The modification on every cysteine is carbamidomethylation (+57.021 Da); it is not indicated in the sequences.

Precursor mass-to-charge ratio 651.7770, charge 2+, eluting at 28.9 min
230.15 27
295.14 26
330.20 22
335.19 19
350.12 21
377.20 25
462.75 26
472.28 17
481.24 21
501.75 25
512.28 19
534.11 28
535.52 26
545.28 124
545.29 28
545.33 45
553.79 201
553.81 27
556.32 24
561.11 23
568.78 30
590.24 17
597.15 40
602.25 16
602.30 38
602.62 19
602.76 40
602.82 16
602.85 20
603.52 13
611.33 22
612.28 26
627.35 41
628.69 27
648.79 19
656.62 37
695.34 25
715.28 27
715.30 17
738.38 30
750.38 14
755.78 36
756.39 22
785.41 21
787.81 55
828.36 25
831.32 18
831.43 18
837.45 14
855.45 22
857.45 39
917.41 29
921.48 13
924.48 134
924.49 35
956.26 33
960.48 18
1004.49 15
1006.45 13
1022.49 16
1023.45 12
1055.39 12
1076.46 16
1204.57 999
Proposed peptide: S(+79.97)LS(+79.97)VEHLETK
Probability: 90%
Elemental formula: C49H85N13O24P2
Monoisotopic mass: 1301.5306 Da
Precursor error: +6.8 ppm
Matched intensity: 14%
Backbone bonds with an ion: 5 of 9
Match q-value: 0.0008
From protein: Tyrosine-protein phosphatase non-receptor type 3 (PTPN3, P26045)
Precursor neutral mass: 1301.539 Da
Marked peaks: 377.20 is y3, 627.35 is y5, 756.39 is y6, 855.45 is y7, 1055.39 is b8, 230.15 is y2-H2O, 472.28 is y4-H2O, 738.38 is y6-H2O, 837.45 is y7-H2O, 924.48 is y8-H3PO4, 715.28 is b6-H3PO4, 828.36 is b7-H3PO4

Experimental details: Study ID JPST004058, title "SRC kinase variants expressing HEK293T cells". The sample is from Homo sapiens. The sample: strain: HEK293T; material: cell lysate; extract: TiO2 phosphopeptide enrichment. Proteolysis was carried out with trypsin.